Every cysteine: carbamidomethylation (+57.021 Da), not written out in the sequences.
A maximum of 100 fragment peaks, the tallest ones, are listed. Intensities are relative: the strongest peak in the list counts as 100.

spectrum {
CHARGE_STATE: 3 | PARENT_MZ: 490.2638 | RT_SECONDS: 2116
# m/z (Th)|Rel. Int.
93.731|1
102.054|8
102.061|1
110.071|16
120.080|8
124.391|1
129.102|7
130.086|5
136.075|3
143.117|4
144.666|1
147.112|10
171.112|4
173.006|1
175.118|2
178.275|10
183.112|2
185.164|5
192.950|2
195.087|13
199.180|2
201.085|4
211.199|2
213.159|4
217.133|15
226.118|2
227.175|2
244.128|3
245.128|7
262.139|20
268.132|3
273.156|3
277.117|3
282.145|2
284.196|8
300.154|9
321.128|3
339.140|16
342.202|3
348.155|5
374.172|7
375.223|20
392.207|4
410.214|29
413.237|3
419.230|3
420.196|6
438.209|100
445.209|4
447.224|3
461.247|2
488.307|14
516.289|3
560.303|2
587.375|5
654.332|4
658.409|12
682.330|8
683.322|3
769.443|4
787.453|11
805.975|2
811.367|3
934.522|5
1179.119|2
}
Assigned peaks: y1 at 147.112; y2 at 262.139; y3 at 375.223; y4 at 488.307; y5 at 587.375; y6 at 658.409; y7 at 787.453; y8 at 934.522; y9²⁺ at 516.289; b2 at 195.087; b4 at 339.140; b5 at 438.209; b6²⁺ at 268.132; b7 at 682.330; b8 at 811.367; y1-H2O at 129.102; y1-NH3 at 130.086; y2-H2O at 244.128; y7-H2O at 769.443; b4-H2O at 321.128; b5-H2O at 420.196; a5 at 410.214; a7 at 654.332; int AV-CO at 143.117; int AV at 171.112; int VI-CO at 185.164; int IL-CO at 199.180; int EA at 201.085; int VI at 213.159; int PF-CO at 217.133; int IL at 227.175; int PF at 245.128; int FE at 277.117; int EAV-H2O at 282.145; int AVI at 284.196; int EAV at 300.154; int ILD at 342.202; int FEA at 348.155; int PFE at 374.172; int EAVI at 413.237; int PFEA at 445.209; int FEAV at 447.224; imm E at 102.054; imm H at 110.071; imm F at 120.080
Best candidate: HGSGVPFEAVILDK - 99%
Molecular formula: C67H105N17O20
Mass error: -1.8 ppm
Matched intensity: 89%
Backbone bonds with an ion: 11 of 13
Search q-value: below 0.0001
Organism: Homo sapiens
Precursor neutral mass: 1467.770 Da
Specificity: one end was not made by the enzyme
Stretches of unproven order: H1-G2, S3-G4

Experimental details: Sample from Homo sapiens. Sample details: material: conditioned medium; strain: leader subpopulation. Proteins were subjected to digestion with trypsin. Tandem mass spectra were obtained on Thermo Orbitrap Fusion Lumos Tribrid by means of HCD fragmentation.